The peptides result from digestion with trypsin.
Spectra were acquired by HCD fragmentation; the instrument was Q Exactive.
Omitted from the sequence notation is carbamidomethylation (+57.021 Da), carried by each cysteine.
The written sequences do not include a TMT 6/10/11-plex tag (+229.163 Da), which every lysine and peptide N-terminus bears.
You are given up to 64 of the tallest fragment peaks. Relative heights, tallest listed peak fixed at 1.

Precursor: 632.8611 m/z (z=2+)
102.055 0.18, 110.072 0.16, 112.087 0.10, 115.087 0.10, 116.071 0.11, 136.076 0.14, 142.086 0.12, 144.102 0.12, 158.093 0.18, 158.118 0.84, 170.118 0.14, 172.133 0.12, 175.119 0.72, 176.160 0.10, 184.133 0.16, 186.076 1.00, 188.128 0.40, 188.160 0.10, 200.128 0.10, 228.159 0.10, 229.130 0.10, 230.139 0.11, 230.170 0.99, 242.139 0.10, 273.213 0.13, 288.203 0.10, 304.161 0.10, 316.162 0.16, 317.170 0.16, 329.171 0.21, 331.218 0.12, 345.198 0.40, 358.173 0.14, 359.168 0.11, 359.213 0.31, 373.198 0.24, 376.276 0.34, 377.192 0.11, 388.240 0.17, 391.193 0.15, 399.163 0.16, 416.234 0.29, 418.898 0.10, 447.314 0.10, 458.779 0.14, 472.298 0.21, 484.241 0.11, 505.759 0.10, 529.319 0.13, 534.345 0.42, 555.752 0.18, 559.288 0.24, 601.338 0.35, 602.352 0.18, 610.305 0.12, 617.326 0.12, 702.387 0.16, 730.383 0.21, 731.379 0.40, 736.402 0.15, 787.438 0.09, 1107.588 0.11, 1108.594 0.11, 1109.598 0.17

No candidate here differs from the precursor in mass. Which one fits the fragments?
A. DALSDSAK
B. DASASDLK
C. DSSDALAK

A

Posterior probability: 99%
Assignments: y1 at 376.28 | y2 at 447.31 | y3 at 534.35 | y5 at 736.40 | b1 at 345.20 | b2 at 416.23 | b3 at 529.32 | b5 at 731.38 | a2 at 388.24 | tag ion at 230.17